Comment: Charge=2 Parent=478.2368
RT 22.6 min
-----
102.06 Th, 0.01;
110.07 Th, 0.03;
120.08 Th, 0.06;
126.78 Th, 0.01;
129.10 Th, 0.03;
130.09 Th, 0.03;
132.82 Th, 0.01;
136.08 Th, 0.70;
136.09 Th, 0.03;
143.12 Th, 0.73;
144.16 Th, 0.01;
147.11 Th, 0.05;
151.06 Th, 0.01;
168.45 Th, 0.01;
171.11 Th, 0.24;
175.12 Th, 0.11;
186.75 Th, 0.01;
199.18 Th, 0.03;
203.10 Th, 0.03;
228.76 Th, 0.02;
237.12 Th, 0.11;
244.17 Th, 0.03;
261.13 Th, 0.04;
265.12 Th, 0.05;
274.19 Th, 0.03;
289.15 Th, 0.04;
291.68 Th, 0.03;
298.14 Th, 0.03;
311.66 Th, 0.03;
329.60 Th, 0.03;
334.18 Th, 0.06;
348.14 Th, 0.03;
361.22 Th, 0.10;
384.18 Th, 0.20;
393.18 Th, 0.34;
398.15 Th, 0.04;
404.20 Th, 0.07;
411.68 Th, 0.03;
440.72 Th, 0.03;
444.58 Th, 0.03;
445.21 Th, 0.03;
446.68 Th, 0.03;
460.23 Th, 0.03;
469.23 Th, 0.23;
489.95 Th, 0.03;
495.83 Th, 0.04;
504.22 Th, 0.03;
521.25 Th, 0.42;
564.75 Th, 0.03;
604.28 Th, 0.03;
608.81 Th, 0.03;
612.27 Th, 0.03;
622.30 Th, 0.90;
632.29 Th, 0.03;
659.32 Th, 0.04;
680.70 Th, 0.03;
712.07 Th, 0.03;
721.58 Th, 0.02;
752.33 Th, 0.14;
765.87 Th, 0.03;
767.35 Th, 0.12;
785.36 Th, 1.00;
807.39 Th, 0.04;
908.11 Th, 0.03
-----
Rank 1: GLYTC(cam)SVR
Posterior probability: 0.99
Modified residues: carbamidomethylation on C5
Theoretical neutral mass: 954.4593 Da
Explained intensity: 80%
Bonds covered: 6 of 7
Stretches of unproven order: G1-L2
Peak labels:
-----
102.06 Th, 0.01 "unassigned";
110.07 Th, 0.03 "unassigned";
120.08 Th, 0.06 "unassigned";
126.78 Th, 0.01 "unassigned";
129.10 Th, 0.03 "unassigned";
130.09 Th, 0.03 "unassigned";
132.82 Th, 0.01 "unassigned";
136.08 Th, 0.70 "Y immonium";
136.09 Th, 0.03 "unassigned";
143.12 Th, 0.73 "a2+";
144.16 Th, 0.01 "unassigned";
147.11 Th, 0.05 "unassigned";
151.06 Th, 0.01 "unassigned";
168.45 Th, 0.01 "unassigned";
171.11 Th, 0.24 "b2+";
175.12 Th, 0.11 "y1+";
186.75 Th, 0.01 "unassigned";
199.18 Th, 0.03 "unassigned";
203.10 Th, 0.03 "unassigned";
228.76 Th, 0.02 "unassigned";
237.12 Th, 0.11 "internal-YT-CO";
244.17 Th, 0.03 "unassigned";
261.13 Th, 0.04 "y4++";
265.12 Th, 0.05 "internal-YT";
274.19 Th, 0.03 "y2+";
289.15 Th, 0.04 "unassigned";
291.68 Th, 0.03 "unassigned";
298.14 Th, 0.03 "unassigned";
311.66 Th, 0.03 "y5++";
329.60 Th, 0.03 "unassigned";
334.18 Th, 0.06 "b3+";
348.14 Th, 0.03 "unassigned";
361.22 Th, 0.10 "y3+";
384.18 Th, 0.20 "y6-H2O++";
393.18 Th, 0.34 "y6++";
398.15 Th, 0.04 "unassigned";
404.20 Th, 0.07 "unassigned";
411.68 Th, 0.03 "unassigned";
440.72 Th, 0.03 "y7-H2O++";
444.58 Th, 0.03 "unassigned";
445.21 Th, 0.03 "unassigned";
446.68 Th, 0.03 "unassigned";
460.23 Th, 0.03 "unassigned";
469.23 Th, 0.23 "precursor-H2O++";
489.95 Th, 0.03 "unassigned";
495.83 Th, 0.04 "unassigned";
504.22 Th, 0.03 "y4-NH3+";
521.25 Th, 0.42 "y4+";
564.75 Th, 0.03 "unassigned";
604.28 Th, 0.03 "y5-H2O+";
608.81 Th, 0.03 "unassigned";
612.27 Th, 0.03 "unassigned";
622.30 Th, 0.90 "y5+";
632.29 Th, 0.03 "unassigned";
659.32 Th, 0.04 "unassigned";
680.70 Th, 0.03 "unassigned";
712.07 Th, 0.03 "unassigned";
721.58 Th, 0.02 "unassigned";
752.33 Th, 0.14 "unassigned";
765.87 Th, 0.03 "unassigned";
767.35 Th, 0.12 "y6-H2O+";
785.36 Th, 1.00 "y6+";
807.39 Th, 0.04 "unassigned";
908.11 Th, 0.03 "unassigned"
-----

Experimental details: Note that fragmentation was by HCD. Material: synthetic peptides.